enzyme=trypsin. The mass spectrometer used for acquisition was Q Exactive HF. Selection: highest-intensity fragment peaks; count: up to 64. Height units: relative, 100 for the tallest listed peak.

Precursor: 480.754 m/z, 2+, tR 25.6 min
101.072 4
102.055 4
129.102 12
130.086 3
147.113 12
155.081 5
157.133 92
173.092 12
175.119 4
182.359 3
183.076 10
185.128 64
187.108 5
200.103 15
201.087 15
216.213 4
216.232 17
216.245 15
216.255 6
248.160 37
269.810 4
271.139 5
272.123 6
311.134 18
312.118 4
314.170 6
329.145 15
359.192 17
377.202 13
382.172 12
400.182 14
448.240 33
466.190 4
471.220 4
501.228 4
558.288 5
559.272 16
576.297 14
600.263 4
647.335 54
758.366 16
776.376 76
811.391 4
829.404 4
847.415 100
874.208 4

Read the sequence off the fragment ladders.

The precursor ion at m/z 480.754 carries charge 2+, so its neutral mass is 959.493 Da.

Stepping through the y ions from the C-terminus, beginning from water plus a proton (19.018):
y1 147.113: +128.095 = K
y2 248.160: +101.047 = T
y3 377.202: +129.042 = E
y4 448.240: +71.038 = A
y5 576.297: +128.057 = Q
y6 647.335: +71.038 = A
y7 776.376: +129.041 = E
y8 847.415: +71.039 = A
Whole peptide (MH+) minus the last y ion: 113.09 = L/I

b series | from N-terminus | start H+ (1.007):
b2 185.128: +184.121 = a gap, perhaps A + L/I
b3 314.170: +129.042 = E

The match is IAEAQAETK (calculated mass 959.492 Da). The ladders do not distinguish L from I.

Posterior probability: 99%
Explained peaks: {"y(8)+": 847.415, "a(2)+": 157.133, "y(7)+": 776.376, "b(2)+": 185.128, "y(6)+": 647.335, "y(2)+": 248.160, "y(4)+": 448.240, "EAQ-H2O internal": 311.134, "y(3)-H2O+": 359.192, "y(7)-H2O+": 758.366, "y(5)-NH3+": 559.272, "AQ internal": 200.103, "EAQ internal": 329.145, "AE internal": 201.087, "AEAQ internal": 400.182, "y(5)+": 576.297, "y(3)+": 377.202, "AE-CO internal": 173.092, "y(1)-H2O+": 129.102, "y(1)+": 147.113, "AE-H2O internal": 183.076, "b(3)+": 314.170, "AEA internal": 272.123, "AQA internal": 271.139, "y(5)-H2O+": 558.288, "immonium Q": 101.072, "y(8)-H2O+": 829.404, "immonium E": 102.055, "y(1)-NH3+": 130.086}